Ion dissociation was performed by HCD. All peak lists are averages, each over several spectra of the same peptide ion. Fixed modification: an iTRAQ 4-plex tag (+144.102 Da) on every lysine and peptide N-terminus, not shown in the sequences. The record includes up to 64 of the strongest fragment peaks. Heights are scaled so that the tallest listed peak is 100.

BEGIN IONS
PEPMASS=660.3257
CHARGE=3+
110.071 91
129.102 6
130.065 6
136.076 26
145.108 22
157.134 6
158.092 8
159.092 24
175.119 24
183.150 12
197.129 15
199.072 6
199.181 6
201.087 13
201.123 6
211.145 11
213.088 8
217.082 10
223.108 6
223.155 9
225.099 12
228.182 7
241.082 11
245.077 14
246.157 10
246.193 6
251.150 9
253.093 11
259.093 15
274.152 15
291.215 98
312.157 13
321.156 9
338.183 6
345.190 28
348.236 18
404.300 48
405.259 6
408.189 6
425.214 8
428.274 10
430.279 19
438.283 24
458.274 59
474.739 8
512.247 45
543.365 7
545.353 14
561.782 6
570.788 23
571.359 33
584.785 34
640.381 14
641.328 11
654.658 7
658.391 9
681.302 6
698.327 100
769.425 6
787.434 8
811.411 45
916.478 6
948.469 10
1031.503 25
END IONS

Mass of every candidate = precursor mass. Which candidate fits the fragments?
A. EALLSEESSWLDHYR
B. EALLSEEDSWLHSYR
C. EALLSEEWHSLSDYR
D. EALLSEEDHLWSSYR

Chosen: D (EALLSEEDHLWSSYR). Ion matches (b and y): 9 for A, 13 for B, 9 for C and 18 for D.

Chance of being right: 0.99
Peak identities: y1 +R 175.119; y2 +Y 338.183; y3 +S 425.214; y4 +S 512.247; y5 +W 698.327; y6 +L 811.411; y7 +H 948.469; y7^2 474.739; b1 +E 274.152; b2 +A 345.190; b3 +L 458.274; b4 +L 571.359; b5 +S 658.391; b6 +E 787.434; b7 +E 916.478; b8 +D 1031.503; b9^2 +H 584.785; b10^2 +L 641.328; y1-NH3 158.092; y2-NH3 321.156; y3-NH3 408.189; y5-NH3 681.302; b5-H2O 640.381; b6-H2O 769.425; a1 246.157; a3 430.279; a4 543.365; precursor-NH3^3 654.658; internal-SE-H2O 199.072; internal-LS 201.123; internal-SE 217.082; internal-HL-CO 223.155; internal-DH-CO 225.099; internal-EE-H2O 241.082; internal-ED 245.077; internal-HL 251.150; internal-DH 253.093; internal-EE 259.093; imm. H 110.071; imm. Y 136.076; imm. W 159.092; whole tag 145.108